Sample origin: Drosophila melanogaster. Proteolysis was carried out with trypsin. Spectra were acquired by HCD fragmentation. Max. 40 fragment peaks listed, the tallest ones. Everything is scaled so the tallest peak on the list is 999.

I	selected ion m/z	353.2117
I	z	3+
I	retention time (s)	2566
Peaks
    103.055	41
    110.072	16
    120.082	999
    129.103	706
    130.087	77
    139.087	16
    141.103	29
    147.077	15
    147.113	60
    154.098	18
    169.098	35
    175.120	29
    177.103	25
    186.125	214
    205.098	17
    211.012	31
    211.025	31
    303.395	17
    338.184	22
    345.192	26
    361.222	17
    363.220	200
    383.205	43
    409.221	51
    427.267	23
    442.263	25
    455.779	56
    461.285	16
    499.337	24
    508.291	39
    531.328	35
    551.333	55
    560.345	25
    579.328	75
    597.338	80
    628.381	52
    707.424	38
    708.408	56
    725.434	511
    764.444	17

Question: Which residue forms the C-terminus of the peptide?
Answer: Lysine, K.

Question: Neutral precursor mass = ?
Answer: Applying (m/z − 1.00728) × 3 yields 1056.613 Da.

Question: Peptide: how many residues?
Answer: Residue count: 9.

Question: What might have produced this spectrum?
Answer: FGKPERPVK (prob. 99%)

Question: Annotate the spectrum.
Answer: y1 = 147.113, y4 = 499.337, y5 = 628.381, y6 = 725.434, y6++ = 363.220, y7++ = 427.267, y8++ = 455.779, b2 = 205.098, y1-H2O = 129.103, y1-NH3 = 130.087, y6-H2O = 707.424, y6-NH3 = 708.408, a2 = 177.103, GK internal = 186.125, PER internal = 383.205, PERPV internal = 579.328, imm F = 120.082

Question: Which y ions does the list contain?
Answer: y1, y4, y5, y6, y7 and y8.

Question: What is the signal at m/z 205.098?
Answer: For m/z 205.098, the assignment is b2: the first 2 residues (FG), charge 1+.

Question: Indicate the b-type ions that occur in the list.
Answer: b2.